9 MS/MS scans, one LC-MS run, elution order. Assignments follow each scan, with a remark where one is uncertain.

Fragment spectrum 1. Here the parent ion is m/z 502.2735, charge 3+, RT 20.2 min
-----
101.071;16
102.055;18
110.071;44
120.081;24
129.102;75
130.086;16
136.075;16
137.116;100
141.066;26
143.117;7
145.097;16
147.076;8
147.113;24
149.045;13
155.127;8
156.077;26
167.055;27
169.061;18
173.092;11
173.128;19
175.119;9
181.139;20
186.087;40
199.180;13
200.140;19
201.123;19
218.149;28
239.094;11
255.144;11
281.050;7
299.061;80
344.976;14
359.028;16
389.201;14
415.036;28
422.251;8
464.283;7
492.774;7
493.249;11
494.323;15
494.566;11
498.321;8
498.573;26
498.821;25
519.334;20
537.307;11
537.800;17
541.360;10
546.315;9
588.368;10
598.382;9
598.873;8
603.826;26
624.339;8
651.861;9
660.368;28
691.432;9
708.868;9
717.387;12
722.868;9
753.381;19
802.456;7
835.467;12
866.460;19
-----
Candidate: ANLDQKDKQFVAK
ID confidence: near certain
Also possible: none
Ion assignments: 129.102 -> y1-H2O, 186.087 -> b2, 660.368 -> y11(2+), 218.149 -> y2, 603.826 -> y10(2+), 120.081 -> F immonium, 147.113 -> y1, 201.123 -> y2-NH3, 200.140 -> y2-H2O, 169.061 -> b2-NH3, 537.800 -> y9-NH3(2+), 130.086 -> y1-NH3, 101.071 -> Q immonium, 835.467 -> y7, 717.387 -> y12(2+), 537.307 -> y9-H2O(2+), 546.315 -> y9(2+), 708.868 -> y12-NH3(2+), 651.861 -> y11-NH3(2+), 464.283 -> y4

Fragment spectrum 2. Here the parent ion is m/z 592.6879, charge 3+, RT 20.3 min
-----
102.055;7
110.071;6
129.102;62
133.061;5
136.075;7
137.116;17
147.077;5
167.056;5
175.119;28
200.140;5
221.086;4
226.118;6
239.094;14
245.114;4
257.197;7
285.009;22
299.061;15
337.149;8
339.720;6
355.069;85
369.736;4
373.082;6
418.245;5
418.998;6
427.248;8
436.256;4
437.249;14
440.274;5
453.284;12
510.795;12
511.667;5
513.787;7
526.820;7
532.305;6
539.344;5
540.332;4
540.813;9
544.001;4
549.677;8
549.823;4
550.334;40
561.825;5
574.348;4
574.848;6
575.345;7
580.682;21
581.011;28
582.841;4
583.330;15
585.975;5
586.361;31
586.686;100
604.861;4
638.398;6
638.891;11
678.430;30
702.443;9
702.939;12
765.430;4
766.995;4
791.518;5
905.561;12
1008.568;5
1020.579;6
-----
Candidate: ENKKKKN[Deamidated]NIKLYVR
ID confidence: near certain
Also possible: none
Ion assignments: 586.686 -> parent-H2O(3+), 550.334 -> y4, 678.430 -> y5, 175.119 -> y1, 437.249 -> y3, 905.561 -> y7, 453.284 -> y7(2+), 702.939 -> y11(2+), 510.795 -> y8(2+), 638.891 -> y10(2+), 540.813 -> b9-H2O(2+), 549.677 -> y13(3+), 427.248 -> b7-H2O(2+), 575.345 -> y9(2+)+i, 257.197 -> int(KK), 102.055 -> a1, 136.075 -> Y immonium, 1020.579 -> y8, 574.848 -> y9(2+), 339.720 -> y5(2+), 791.518 -> y6, 549.823 -> b9(2+), 604.861 -> b10-H2O(2+), 766.995 -> y12(2+), 436.256 -> b7(2+), 369.736 -> b6-H2O(2+)

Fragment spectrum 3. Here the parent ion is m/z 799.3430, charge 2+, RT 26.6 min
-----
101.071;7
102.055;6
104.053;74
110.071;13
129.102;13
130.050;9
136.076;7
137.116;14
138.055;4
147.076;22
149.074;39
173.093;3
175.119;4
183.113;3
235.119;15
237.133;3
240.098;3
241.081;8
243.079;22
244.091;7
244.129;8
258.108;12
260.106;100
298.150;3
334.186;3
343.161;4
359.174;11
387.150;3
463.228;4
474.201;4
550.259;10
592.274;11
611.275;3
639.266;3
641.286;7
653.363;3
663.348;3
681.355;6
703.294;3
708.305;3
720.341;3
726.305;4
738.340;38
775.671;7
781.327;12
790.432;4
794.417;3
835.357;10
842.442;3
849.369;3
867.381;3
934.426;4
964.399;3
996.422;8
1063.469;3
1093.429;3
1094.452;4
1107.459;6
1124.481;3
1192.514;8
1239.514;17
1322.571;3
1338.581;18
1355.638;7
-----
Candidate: MQVDQEEPHVEEQ
ID confidence: near certain
Also possible: none
Ion assignments: 260.106 -> b2, 104.053 -> M immonium, 738.340 -> y6, 147.076 -> y1, 243.079 -> b2-NH3, 1338.581 -> y11, 1239.514 -> y10, 235.119 -> int(PH), 110.071 -> H immonium, 258.108 -> y2-H2O, 359.174 -> b3, 592.274 -> int(PHVEE), 130.050 -> y1-NH3, 996.422 -> y8, 244.091 -> int(DQ), 101.071 -> Q immonium, 641.286 -> y5, 102.055 -> E immonium, 1107.459 -> y9-NH3, 1094.452 -> b9, 343.161 -> int(QVD), 474.201 -> b4, 726.305 -> b12(2+), 463.228 -> int(EPHV), 849.369 -> y7-H2O, 334.186 -> int(PHV), 1322.571 -> b11, 1124.481 -> y9, 867.381 -> y7, 237.133 -> int(HV), 387.150 -> y3-H2O

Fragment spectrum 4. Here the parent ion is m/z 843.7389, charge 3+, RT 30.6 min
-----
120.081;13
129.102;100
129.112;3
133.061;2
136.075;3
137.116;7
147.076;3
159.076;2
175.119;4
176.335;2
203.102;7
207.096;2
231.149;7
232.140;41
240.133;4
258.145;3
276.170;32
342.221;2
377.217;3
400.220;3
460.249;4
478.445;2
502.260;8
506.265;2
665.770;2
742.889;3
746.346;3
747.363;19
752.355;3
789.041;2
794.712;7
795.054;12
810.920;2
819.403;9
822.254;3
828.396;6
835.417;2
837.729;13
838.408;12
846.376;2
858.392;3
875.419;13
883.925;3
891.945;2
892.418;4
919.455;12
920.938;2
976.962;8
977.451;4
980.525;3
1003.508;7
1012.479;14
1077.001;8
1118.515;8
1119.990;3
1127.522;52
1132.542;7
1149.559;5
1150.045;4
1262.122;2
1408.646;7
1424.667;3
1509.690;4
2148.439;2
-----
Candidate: FKTEADAEKTFEEKQGTEIDGR
ID confidence: near certain
Also possible: none
Ion assignments: 1127.522 -> y20(2+), 232.140 -> y2, 276.170 -> b2, 747.363 -> y7, 1012.479 -> y18(2+), 875.419 -> y8, 837.729 -> parent-H2O(3+), 120.081 -> F immonium, 919.455 -> y16(2+), 819.403 -> y14(2+), 1077.001 -> y19(2+), 1118.515 -> y20-H2O(2+), 976.962 -> y17(2+), 502.260 -> y9(2+), 1408.646 -> y12, 794.712 -> y21(3+), 1132.542 -> y10, 1003.508 -> y9, 1149.559 -> b20(2+), 892.418 -> b8, 460.249 -> y4, 1509.690 -> y13, 240.133 -> int(EK-H2O), 175.119 -> y1, 746.346 -> b7-NH3, 377.217 -> b3, 129.112 -> R immonium, 858.392 -> y8-NH3, 883.925 -> y15(2+), 258.145 -> int(EK), 891.945 -> b15(2+), 506.265 -> b4, 159.076 -> int(GT)

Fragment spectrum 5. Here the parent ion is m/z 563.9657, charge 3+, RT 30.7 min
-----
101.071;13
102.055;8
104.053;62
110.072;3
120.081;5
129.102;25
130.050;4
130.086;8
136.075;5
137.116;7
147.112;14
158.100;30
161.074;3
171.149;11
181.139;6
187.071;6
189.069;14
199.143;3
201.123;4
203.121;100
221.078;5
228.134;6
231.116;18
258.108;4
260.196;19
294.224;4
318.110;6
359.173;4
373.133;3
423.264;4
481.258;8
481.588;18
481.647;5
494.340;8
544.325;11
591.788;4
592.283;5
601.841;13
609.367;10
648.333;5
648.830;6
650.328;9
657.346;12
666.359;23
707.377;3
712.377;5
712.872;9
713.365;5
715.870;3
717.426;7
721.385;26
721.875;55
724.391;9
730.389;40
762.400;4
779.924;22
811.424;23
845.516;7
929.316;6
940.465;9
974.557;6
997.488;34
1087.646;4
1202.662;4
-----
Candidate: MVQEDLEKTRAELK
ID confidence: near certain
Also possible: none
Ion assignments: 203.121 -> a2, 104.053 -> M immonium, 721.875 -> y12-NH3(2+), 730.389 -> y12(2+), 721.385 -> y12-H2O(2+), 129.102 -> y1-H2O, 666.359 -> y11(2+), 779.924 -> y13(2+), 260.196 -> y2, 231.116 -> b2, 147.112 -> y1, 601.841 -> y10(2+), 101.071 -> Q immonium, 544.325 -> y9(2+), 130.086 -> y1-NH3, 102.055 -> E immonium, 717.426 -> y6, 845.516 -> y7, 974.557 -> y8, 228.134 -> int(VQ), 359.173 -> b3, 1087.646 -> y9, 423.264 -> y7(2+), 258.108 -> int(QE), 1202.662 -> y10, 373.133 -> int(QED)

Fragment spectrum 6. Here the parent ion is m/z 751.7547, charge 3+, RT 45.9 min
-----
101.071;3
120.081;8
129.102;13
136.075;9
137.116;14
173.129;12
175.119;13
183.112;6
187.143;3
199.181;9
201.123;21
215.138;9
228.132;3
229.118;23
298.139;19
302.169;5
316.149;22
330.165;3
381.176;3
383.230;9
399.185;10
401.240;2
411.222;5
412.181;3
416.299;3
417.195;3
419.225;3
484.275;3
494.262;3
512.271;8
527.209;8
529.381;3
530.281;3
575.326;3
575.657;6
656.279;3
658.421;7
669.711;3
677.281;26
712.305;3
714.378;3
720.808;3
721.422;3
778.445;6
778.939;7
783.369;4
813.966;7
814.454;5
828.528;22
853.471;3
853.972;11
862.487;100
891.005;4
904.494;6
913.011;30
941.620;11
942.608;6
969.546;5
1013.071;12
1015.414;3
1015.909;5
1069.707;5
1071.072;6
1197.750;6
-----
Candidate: LDSLTPANEDQKIGIEIIKR
ID confidence: near certain
Also possible: none
Ion assignments: 862.487 -> y15(2+), 913.011 -> y16(2+), 229.118 -> b2, 316.149 -> b3, 828.528 -> y7, 201.123 -> a2, 298.139 -> b3-H2O, 175.119 -> y1, 1013.071 -> y18(2+), 941.620 -> y8, 853.972 -> y15-NH3(2+), 383.230 -> int(LTPA), 215.138 -> int(LT), 512.271 -> b5-H2O, 527.209 -> int(PANED), 813.966 -> y14(2+), 658.421 -> y5, 778.445 -> y13(2+), 1197.750 -> y10, 904.494 -> y16-NH3(2+), 302.169 -> int(SLT), 411.222 -> b4-H2O, 969.546 -> y17(2+), 1069.707 -> y9, 417.195 -> int(DSLT), 530.281 -> b5, 187.143 -> int(LT-CO), 101.071 -> Q immonium, 416.299 -> y3, 529.381 -> y4, 853.471 -> y15-H2O(2+), 412.181 -> int(PANE), 721.422 -> y12(2+)

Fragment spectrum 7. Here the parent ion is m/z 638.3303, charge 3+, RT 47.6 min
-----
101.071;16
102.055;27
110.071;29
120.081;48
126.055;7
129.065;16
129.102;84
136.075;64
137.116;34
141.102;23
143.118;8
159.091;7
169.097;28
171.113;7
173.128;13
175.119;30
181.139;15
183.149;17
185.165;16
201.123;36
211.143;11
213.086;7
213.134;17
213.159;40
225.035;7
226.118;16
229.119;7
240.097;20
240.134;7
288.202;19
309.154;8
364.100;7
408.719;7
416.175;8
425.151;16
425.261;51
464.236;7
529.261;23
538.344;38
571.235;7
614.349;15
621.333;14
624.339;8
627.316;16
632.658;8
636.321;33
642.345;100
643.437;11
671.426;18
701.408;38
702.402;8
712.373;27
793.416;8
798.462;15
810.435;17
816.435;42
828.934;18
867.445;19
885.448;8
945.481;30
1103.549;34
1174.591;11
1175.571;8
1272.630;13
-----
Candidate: KGDDLLPAGTEDYIHIR
ID confidence: near certain
Also possible: none
Ion assignments: 642.345 -> b6, 136.075 -> Y immonium, 425.261 -> y3, 816.435 -> y6, 701.408 -> y5, 538.344 -> y4, 201.123 -> int(DL-CO), 1103.549 -> y9, 636.321 -> y11(2+), 175.119 -> y1, 945.481 -> y7, 110.071 -> H immonium, 169.097 -> b2-NH3, 102.055 -> E immonium, 529.261 -> b5, 288.202 -> y2, 183.149 -> int(LP-CO), 810.435 -> b8, 213.134 -> y3(2+), 627.316 -> y11-H2O(2+), 226.118 -> int(PAG), 101.071 -> int(AG-CO), 129.065 -> int(AG), 614.349 -> a6, 211.143 -> int(LP), 1174.591 -> y10, 416.175 -> b4, 632.658 -> parent-NH3(3+), 624.339 -> b6-H2O, 464.236 -> y7-H2O(2+), 408.719 -> y6(2+), 571.235 -> int(PAGTED), 229.119 -> int(DL)

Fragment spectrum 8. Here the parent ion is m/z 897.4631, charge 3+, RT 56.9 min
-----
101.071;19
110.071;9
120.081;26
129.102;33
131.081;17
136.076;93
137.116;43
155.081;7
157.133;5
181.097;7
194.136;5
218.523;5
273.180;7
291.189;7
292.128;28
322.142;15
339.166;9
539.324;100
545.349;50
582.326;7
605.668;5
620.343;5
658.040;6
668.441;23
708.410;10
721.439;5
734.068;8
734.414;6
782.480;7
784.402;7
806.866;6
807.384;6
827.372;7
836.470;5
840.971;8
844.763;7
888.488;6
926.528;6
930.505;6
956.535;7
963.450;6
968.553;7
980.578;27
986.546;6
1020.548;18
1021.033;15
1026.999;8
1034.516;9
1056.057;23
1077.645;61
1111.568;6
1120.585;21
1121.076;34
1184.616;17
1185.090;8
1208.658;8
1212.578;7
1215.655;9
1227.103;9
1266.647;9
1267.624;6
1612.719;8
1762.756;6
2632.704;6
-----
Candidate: SAYQEAMDISKKEMPPTNPIRLGL with an M+1 precursor
ID confidence: very likely
Also possible: none
Ion assignments: 539.324 -> y10(2+), 136.076 -> Y immonium, 1077.645 -> y10, 292.128 -> int(YQ), 980.578 -> y9, 1056.057 -> y19(2+), 668.441 -> y6, 1120.585 -> y20(2+), 101.071 -> Q immonium, 1020.548 -> y18(2+), 131.081 -> a2, 1184.616 -> y21(2+), 322.142 -> b3, 1612.719 -> b14, 1208.658 -> y11, 840.971 -> y15(2+), 782.480 -> y7, 806.866 -> b14(2+), 1111.568 -> y20-H2O(2+)

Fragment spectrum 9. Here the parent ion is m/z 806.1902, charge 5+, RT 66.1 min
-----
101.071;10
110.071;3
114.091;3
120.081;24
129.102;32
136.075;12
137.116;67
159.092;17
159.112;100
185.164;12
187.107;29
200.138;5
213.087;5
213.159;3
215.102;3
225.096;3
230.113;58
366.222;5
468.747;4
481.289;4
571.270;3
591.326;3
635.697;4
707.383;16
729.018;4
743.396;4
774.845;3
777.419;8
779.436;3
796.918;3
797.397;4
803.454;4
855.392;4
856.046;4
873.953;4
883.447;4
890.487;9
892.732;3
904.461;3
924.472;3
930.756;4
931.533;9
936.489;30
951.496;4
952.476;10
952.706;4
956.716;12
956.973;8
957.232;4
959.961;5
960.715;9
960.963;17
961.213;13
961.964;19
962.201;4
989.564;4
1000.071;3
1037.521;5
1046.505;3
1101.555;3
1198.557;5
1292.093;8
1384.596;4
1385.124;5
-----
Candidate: [Carbamyl]-QKLIKSRFPDSHKSEQPGC[Carbamidomethyl]YHWDEHLQ[Deamidated]LFDEK
ID confidence: long shot
Also possible: [Carbamyl]-QKLIKSRFPDSHKSEQPGC[Carbamidomethyl]YHWDEHLQLFDEK with an M+1 precursor, long shot; [Carbamyl]-QKLIKSRFPDSHKSEQ[Deamidated]PGC[Carbamidomethyl]YHWDEHLQLFDEK, long shot; SVLSPGSAAQPSSC[Carbamidomethyl]SISASSTGSSLQGHQERAEPRGGSLAK, long shot
Ion assignments (top candidate): 129.102 -> y1-H2O, 120.081 -> F immonium, 159.092 -> W immonium, 136.075 -> Y immonium, 101.071 -> Q immonium, 110.071 -> H immonium, 904.461 -> b15-NH3(2+), 571.270 -> y9-H2O(2+)

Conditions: Taxonomy: Homo sapiens. The study combines limited proteolysis with SILAC to find proteins whose conformation differs between the non-tumorigenic breast epithelial cell line MCF-10A and the breast cancer cell line MCF-7. Lysates from the two labelled cell lines were mixed and digested either with proteinase K then trypsin, or with trypsin alone. MCF-7 versus MCF-7 mixes served as a null control. Conditions of this sample: material: cell lysate; method: SILAC, Q Exactive; silac pair: MCF-10A vs MCF-7. Fragmentation was carried out by HCD.